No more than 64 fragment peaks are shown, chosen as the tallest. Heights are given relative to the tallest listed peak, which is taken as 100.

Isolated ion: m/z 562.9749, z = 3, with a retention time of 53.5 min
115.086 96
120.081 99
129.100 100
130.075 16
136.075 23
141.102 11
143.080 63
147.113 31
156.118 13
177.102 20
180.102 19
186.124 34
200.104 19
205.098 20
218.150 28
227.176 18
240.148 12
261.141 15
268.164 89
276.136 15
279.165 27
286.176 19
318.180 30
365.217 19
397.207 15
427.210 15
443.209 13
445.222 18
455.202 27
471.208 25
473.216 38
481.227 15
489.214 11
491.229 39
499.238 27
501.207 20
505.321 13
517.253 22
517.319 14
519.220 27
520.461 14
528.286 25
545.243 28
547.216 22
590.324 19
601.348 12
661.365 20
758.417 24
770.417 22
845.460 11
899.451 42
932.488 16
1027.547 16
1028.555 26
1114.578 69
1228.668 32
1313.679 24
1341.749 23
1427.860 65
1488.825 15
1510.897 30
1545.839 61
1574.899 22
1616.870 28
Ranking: {"AAGFLLSKELEYFAK": "99%"}
Precursor mass error: +0.0 ppm
Share of listed intensity explained: 33%
Bonds covered: 10 of 14
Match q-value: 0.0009
Neutral mass: 1685.903 Da
Residues the ladder does not order: F4-L6, L10-E11
Matched peaks:
115.086  a2
120.081  Imm-F
136.075  Imm-Y
143.080  b2
147.113  y1
200.104  b3
218.150  y2
276.136  internal AGF
318.180  internal GFL
365.217  y3
528.286  y4
770.417  y6
899.451  y7
1027.547  y8
1114.578  y9

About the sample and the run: Proteolysis: trypsin.